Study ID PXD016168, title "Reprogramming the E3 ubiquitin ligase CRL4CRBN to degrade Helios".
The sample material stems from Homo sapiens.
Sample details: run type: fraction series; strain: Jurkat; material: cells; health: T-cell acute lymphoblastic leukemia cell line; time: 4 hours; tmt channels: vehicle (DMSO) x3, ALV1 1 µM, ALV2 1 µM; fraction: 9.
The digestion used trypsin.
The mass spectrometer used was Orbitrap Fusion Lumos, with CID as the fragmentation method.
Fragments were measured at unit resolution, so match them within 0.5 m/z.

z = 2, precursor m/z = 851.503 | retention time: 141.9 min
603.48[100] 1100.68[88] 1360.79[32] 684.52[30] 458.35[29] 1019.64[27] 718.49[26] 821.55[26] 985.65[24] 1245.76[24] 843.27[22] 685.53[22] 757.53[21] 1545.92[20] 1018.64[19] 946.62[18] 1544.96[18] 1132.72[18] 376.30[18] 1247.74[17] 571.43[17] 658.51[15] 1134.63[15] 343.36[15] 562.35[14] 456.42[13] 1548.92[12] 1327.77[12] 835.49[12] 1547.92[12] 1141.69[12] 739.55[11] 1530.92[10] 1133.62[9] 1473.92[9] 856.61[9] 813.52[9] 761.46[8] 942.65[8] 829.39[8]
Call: [TMT6plex]-ILLDEQAQWK[TMT6plex]
Posterior probability: 0.85
Modified residues: a TMT 6/10/11-plex tag on the N-terminus and a TMT 6/10/11-plex tag on K10
Elemental formula: C73[13C]8H130N16[15N]2O21
Theoretical neutral mass: 1700.9867 Da
Cleavages seen: 8 of 9
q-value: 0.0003
Taxon: Homo sapiens
Measured neutral mass: 1700.991 Da
Peak identities:
343.36  b1
376.30  y1
456.42  b2
562.35  y2
684.52  b4
761.46  y4
813.52  b5
1018.64  y6
1133.62  y7